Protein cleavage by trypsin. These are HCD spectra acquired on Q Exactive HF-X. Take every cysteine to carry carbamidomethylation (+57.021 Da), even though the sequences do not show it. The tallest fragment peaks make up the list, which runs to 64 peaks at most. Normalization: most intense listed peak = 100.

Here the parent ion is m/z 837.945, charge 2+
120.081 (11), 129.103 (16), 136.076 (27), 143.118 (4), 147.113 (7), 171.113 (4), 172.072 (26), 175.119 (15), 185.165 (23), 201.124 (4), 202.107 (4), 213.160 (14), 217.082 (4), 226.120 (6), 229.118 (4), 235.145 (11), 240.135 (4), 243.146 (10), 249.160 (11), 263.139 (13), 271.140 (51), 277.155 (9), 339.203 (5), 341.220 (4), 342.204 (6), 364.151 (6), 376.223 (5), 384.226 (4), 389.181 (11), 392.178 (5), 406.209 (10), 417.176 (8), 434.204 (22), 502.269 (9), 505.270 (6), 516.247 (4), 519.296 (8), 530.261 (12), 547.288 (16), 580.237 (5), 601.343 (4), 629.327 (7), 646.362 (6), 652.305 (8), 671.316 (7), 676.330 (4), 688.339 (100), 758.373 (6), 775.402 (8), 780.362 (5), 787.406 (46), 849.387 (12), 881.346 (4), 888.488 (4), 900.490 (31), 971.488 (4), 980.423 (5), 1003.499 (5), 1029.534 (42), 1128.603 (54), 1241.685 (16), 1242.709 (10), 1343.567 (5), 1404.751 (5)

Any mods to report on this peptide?
No modification to report.

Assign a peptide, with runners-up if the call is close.
GNVYIVEIVPGSNASR (confidence 0.98)

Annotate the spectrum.
136.076: imm(Y) | 172.072: b2 | 175.119: y1 | 185.165: int IV-CO | 201.124: int VE-CO | 213.160: int IV | 229.118: int VE | 235.145: int VY-CO | 243.146: a3 | 249.160: int YI-CO | 263.139: int VY | 271.140: b3 | 277.155: int YI | 342.204: int IVE | 376.223: int VYI | 406.209: a4 | 417.176: b4-NH3 | 434.204: b4 | 505.270: int YIVE | 519.296: a5 | 530.261: b5-NH3 | 547.288: b5 | 629.327: b6-NH3 | 646.362: b6 | 671.316: y7-NH3 | 688.339: y7 | 758.373: b7-NH3 | 775.402: b7 | 787.406: y8 | 888.488: b8 | 900.490: y9 | 1029.534: y10 | 1128.603: y11 | 1241.685: y12 | 1404.751: y13

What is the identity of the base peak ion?
Identity of m/z 688.339: y7 - the last 7 residues (PGSNASR), charge 1+.